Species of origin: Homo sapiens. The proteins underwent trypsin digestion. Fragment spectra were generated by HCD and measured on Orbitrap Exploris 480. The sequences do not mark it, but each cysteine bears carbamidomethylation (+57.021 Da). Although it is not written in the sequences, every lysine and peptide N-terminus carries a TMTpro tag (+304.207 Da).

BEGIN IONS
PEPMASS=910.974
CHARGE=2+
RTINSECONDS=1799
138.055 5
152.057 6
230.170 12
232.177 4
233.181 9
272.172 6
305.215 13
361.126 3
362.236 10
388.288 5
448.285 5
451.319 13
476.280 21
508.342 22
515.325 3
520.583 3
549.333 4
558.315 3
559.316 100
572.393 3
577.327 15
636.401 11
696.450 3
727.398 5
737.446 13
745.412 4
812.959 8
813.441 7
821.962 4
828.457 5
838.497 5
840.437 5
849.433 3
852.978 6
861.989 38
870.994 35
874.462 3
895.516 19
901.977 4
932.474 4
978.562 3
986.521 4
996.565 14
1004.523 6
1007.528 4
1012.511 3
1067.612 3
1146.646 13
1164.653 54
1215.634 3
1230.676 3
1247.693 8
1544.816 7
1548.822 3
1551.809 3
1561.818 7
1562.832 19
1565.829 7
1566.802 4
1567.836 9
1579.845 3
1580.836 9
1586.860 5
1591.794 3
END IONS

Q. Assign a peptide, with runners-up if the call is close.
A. GNT[Phospho]PATGTTQGK
Estimated probability: 95%

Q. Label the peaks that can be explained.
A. 559.32: b3-H3PO4, 1164.65: y9, 861.99: p-H3PO4^2, 508.34: y2, 476.28: b2, 895.52: y6, 996.57: y7, 451.32: y1, 305.22: whole tag, 737.45: y4, 1146.65: y9-H2O, 636.40: y3, 362.24: b1, 1247.69: y10-H3PO4, 838.50: y5, 727.40: b5-H3PO4, 448.29: a2, 828.46: b6-H3PO4, 986.52: b8-H3PO4, 901.98: p-H2O^2, 1215.63: b10-H3PO4, 978.56: y7-H2O, 1067.61: y8

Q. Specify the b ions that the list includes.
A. b1 and b2.

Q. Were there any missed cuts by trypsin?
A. Zero.

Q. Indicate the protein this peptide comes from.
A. Ribosome-binding protein 1 (RRBP1, Q9P2E9), residues 189 to 200.